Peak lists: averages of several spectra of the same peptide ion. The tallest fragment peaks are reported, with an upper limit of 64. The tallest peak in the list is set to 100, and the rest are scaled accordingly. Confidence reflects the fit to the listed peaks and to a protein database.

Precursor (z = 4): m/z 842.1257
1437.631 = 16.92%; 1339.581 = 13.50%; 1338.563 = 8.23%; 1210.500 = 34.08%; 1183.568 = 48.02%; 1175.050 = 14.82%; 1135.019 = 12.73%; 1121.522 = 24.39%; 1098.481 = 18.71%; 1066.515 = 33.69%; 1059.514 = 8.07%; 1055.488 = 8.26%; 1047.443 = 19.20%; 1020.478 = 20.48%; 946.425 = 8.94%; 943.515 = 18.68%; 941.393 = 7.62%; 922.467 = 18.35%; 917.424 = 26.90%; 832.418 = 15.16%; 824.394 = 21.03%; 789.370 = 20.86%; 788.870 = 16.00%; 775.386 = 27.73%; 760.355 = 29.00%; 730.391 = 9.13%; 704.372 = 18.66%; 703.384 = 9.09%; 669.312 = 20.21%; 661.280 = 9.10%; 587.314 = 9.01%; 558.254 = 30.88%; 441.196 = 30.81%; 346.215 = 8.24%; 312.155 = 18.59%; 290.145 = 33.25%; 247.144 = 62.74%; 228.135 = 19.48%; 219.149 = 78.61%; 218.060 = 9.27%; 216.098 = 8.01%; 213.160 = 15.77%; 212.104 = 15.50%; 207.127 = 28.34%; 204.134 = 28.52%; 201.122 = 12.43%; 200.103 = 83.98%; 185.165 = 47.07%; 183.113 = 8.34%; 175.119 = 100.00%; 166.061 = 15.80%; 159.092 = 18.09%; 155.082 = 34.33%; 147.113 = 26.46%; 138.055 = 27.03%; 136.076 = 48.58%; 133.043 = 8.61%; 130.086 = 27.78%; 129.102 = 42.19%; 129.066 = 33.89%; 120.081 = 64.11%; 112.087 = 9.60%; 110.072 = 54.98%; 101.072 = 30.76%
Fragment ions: y1 (175.119), y2 (290.145), y6 (775.386), y9++ (558.254), y13++ (788.870), y14++ (824.394), y15++ (917.424), y18++ (1066.515), y19++ (1135.019), y20++ (1183.568), y20+++ (789.370), b2 (129.066), b3 (200.103), y9-NH3 (1098.481), y20-NH3++ (1175.050), a2 (101.072), int. PN (212.104), int. GC[Carbamidomethyl] (218.060), H immonium (110.072), R-NH3 immonium (112.087), F immonium (120.081), C(cam) immonium (133.043), W immonium (159.092)
Putative IDs:
#1 GAAM[Oxidation]GC[Carbamidomethyl]SN[Deamidated]PHPHGQIWANSFLPNEAEREDR (90%)
Mods: oxidation on M4, carbamidomethylation on C6 and deamidation on N8
Formula: C141H209N45O48S2
Matched intensity: 44%
Backbone bonds with an ion: 12 of 29
Source protein: Galactose-1-phosphate uridylyltransferase (galT, P09148)
Protein positions: 155-184
Residues the ladder does not order: G1-A2, M4-H10, G13-I15, N18-L21, P22-E24, A25-E28

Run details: The sample material stems from Escherichia coli. Peptides were fragmented with HCD.